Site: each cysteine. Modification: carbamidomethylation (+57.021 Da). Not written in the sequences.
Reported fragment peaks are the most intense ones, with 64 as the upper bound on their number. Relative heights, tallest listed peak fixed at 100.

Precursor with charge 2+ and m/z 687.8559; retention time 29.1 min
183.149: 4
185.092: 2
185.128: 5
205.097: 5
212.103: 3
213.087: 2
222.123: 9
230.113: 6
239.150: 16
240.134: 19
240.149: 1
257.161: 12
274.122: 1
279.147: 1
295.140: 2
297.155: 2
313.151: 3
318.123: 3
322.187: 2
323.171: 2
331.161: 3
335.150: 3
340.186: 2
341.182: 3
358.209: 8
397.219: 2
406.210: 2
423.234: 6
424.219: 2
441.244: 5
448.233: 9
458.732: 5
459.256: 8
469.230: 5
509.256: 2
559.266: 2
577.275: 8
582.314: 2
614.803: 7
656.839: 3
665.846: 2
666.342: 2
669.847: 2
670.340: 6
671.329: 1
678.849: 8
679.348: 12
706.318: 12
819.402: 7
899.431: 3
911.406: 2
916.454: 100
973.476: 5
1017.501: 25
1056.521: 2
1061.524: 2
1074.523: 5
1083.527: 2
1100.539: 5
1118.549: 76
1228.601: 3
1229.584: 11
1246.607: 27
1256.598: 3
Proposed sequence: KQTTPIEELCR
Assignment confidence: 0.99
Not ruled out: n/a
Modifications: only the fixed ones | Calculated monoisotopic mass: 1373.6973 Da | Precursor error: -0.0 ppm | Share of listed intensity explained: 83% | Cleavages seen: 9 of 10 | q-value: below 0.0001 | Source protein: non-specific serine/threonine protein kinase (CTHT_0045140, G0S9A6) | Taxon: Chaetomium thermophilum | Observed mass: 1373.697 Da | Order not fixed by the main ion series: C10-R11
Peak identities:
183.149: 4 unassigned
185.092: 2 unassigned
185.128: 5 unassigned
205.097: 5 unassigned
212.103: 3 internal QT-H2O
213.087: 2 unassigned
222.123: 9 unassigned
230.113: 6 internal QT
239.150: 16 b2-H2O
240.134: 19 b2-NH3
240.149: 1 unassigned
257.161: 12 b2
274.122: 1 internal LC
279.147: 1 unassigned
295.140: 2 unassigned
297.155: 2 unassigned
313.151: 3 internal QTT-H2O
318.123: 3 y2-NH3
322.187: 2 unassigned
323.171: 2 unassigned
331.161: 3 internal QTT
335.150: 3 y2
340.186: 2 internal PIE
341.182: 3 b3-NH3
358.209: 8 b3
397.219: 2 unassigned
406.210: 2 unassigned
423.234: 6 unassigned
424.219: 2 unassigned
441.244: 5 b4-H2O
448.233: 9 y3
458.732: 5 y7^2
459.256: 8 b4
469.230: 5 internal PIEE
509.256: 2 y8^2
559.266: 2 y4-H2O
577.275: 8 y4
582.314: 2 internal PIEEL
614.803: 7 y10-H2O^2
656.839: 3 unassigned
665.846: 2 unassigned
666.342: 2 unassigned
669.847: 2 unassigned
670.340: 6 unassigned
671.329: 1 unassigned
678.849: 8 parent-H2O^2
679.348: 12 parent-NH3^2
706.318: 12 y5
819.402: 7 y6
899.431: 3 y7-NH3
911.406: 2 unassigned
916.454: 100 y7
973.476: 5 unassigned
1017.501: 25 y8
1056.521: 2 unassigned
1061.524: 2 unassigned
1074.523: 5 unassigned
1083.527: 2 unassigned
1100.539: 5 y9-H2O
1118.549: 76 y9
1228.601: 3 y10-H2O
1229.584: 11 y10-NH3
1246.607: 27 y10
1256.598: 3 unassigned

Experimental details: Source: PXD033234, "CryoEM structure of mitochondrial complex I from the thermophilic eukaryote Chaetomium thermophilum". Sample organism: Thermochaetoides thermophila. The sample was digested using trypsin. Note that the data were acquired on Orbitrap Fusion Lumos with HCD fragmentation.